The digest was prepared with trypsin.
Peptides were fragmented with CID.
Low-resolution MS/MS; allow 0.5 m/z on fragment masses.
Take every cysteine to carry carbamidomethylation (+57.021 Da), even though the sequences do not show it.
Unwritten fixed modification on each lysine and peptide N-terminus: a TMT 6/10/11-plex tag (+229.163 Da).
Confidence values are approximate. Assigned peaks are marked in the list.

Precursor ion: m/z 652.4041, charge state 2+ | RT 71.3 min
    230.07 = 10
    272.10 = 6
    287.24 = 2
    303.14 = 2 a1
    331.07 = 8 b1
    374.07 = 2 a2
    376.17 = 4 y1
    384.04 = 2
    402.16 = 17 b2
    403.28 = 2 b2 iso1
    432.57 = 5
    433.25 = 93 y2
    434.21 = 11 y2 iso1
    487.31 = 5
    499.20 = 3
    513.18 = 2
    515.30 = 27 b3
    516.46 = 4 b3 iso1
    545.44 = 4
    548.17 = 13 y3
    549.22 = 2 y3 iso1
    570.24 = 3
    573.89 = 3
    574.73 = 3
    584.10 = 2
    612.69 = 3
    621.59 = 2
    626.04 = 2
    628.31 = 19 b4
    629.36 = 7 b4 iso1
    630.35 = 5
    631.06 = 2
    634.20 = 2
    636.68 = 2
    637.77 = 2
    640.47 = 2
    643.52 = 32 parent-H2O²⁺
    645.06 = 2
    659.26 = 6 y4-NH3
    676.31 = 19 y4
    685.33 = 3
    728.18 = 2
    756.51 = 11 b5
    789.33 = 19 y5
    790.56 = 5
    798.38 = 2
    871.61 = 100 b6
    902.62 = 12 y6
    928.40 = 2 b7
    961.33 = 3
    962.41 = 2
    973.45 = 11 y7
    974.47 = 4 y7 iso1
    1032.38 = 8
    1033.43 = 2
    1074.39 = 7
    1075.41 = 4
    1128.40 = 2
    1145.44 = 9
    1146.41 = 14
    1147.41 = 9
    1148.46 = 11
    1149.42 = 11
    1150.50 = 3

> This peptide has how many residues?
A total of 8 residues.

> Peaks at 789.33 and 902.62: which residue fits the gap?
That is a gap of 113.29, so it matches leucine or isoleucine (L/I) (residue mass 113.08).

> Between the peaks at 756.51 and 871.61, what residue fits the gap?
Spacing 115.10 -> aspartate (D), residue mass 115.03.

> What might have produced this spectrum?
TALLQDGK (confidence 99%)

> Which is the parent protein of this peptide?
Protein DPCD (Dpcd, Q8BPA8, Mus musculus), residues 16 to 23.

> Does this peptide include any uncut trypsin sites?
Missed cleavages: none.